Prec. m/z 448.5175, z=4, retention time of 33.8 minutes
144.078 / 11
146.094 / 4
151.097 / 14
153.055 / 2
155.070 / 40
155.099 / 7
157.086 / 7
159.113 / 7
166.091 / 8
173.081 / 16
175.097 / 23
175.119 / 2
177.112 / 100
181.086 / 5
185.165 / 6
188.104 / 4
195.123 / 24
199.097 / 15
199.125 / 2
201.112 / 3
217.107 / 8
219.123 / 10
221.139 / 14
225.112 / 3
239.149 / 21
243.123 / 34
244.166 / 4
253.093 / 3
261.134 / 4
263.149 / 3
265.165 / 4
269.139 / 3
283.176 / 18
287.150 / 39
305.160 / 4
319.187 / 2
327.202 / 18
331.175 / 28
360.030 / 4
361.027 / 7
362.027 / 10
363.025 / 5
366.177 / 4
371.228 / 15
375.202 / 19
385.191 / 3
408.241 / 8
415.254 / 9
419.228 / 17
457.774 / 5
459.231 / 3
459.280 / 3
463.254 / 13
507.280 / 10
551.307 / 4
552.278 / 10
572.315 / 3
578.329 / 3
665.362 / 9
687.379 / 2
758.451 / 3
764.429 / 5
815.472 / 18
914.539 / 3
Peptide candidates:
* SVIHDIVLVGGSTRIPK (probable)
Mods: none | Elemental formula: C80H139N23O23 | Calculated monoisotopic mass: 1790.0414 Da | Explained intensity: 10% | Protein: Heat shock 70 kDa protein cognate 4 (Hsc70-4, P11147) | Position in protein: 329-345 | Observed mass: 1790.041 Da
Assignments: 244.166 y2 | 758.451 y7 | 815.472 y8 | 408.241 y8++ | 914.539 y9 | 457.774 y9++ | 552.278 b5 | 665.362 b6 | 764.429 b7 | 159.113 a2

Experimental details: Species sampled: Drosophila melanogaster. Experimental condition: material: ovary; genotype: transgenic Zucchini-TurboID; treatment: bait: Zucchini-TurboID; extract: streptavidin-enriched biotinylated peptides. Protease used: trypsin. Fragmentation was carried out by HCD, with Orbitrap Eclipse as the instrument.